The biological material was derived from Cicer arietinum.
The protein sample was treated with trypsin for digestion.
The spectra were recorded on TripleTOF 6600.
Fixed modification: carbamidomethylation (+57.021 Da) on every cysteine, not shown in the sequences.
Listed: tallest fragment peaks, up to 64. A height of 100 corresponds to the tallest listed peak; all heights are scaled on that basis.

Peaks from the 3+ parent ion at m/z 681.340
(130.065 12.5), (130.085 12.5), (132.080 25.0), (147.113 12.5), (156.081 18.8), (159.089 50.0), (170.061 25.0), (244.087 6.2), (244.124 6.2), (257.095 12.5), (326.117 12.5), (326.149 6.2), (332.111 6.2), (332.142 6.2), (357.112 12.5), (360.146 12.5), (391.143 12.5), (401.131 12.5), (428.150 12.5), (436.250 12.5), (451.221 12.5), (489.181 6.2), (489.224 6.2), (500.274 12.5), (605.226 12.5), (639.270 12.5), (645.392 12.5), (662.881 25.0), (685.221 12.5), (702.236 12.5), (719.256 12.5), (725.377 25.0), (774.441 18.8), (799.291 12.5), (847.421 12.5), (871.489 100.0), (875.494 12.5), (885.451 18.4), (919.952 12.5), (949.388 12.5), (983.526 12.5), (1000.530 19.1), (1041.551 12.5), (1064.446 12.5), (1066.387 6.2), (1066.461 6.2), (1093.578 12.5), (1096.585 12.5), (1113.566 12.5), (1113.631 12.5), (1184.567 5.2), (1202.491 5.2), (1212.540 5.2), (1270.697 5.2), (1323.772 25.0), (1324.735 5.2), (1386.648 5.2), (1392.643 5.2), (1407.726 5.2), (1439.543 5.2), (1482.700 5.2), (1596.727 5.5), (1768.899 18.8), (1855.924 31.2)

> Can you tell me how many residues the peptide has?
Peptide length = 17 residues.

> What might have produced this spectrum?
WSSEDNPILEPEKEQIK
ID confidence: secure, 99%

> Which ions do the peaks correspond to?
y1-NH3 (130.085), y1 (147.113), imm(W) (159.089), int SED (332.111), y7 2+ (436.250), y4-NH3 (500.274), b5 (605.226), y5 (645.392), b6-NH3 (702.236), b6 (719.256), y6 (774.441), b7-NH3 (799.291), y7 (871.489), y16-NH3 2+ (919.952), y8 (1000.530), y9-NH3 (1096.585), y9 (1113.631), y11 (1323.772), y15 (1768.899), y16 (1855.924)

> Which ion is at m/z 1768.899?
m/z 1768.899 is assigned as y15, that is, the last 15 residues (SEDNPILEPEKEQIK), charge 1+.